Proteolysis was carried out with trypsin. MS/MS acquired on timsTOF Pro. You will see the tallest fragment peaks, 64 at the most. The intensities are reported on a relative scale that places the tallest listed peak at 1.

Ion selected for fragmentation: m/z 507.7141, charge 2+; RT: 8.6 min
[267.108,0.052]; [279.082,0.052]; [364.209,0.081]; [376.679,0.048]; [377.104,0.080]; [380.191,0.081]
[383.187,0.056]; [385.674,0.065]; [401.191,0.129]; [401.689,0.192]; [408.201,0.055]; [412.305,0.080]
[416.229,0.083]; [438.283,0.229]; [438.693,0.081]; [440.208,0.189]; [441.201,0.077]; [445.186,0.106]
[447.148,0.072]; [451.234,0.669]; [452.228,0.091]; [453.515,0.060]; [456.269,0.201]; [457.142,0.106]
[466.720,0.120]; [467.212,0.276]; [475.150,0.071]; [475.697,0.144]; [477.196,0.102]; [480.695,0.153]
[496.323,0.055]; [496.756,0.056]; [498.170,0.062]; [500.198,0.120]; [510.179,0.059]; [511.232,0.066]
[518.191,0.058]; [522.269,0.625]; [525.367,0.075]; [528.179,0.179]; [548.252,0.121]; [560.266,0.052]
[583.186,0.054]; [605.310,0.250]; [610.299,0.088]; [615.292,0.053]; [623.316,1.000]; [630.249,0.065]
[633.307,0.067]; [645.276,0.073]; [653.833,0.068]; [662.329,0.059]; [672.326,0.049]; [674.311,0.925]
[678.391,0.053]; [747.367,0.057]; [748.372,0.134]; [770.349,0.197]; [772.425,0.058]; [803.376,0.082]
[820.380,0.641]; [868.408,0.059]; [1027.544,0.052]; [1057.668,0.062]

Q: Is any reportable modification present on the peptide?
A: Yes. To report: oxidation on M3.

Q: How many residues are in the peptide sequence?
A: It contains 8 residues.

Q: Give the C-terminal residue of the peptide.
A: Arginine, symbol R.

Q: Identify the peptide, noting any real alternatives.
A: EDM(ox)TAFER
ID confidence: confident, 99%

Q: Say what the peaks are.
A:
451.234: y3
522.269: y4
623.316: y5
770.349: y6
385.674: y6 2+
605.310: y5-H2O
376.679: y6-H2O 2+
475.150: b4-H2O
500.198: b5-CH4SO

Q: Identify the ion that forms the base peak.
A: The peak at m/z 623.316 is the ion y5, which here means the last 5 residues (TAFER), charge 1+.

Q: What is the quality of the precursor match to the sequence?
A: The computed m/z is 507.7135; the error is therefore +1.2 ppm.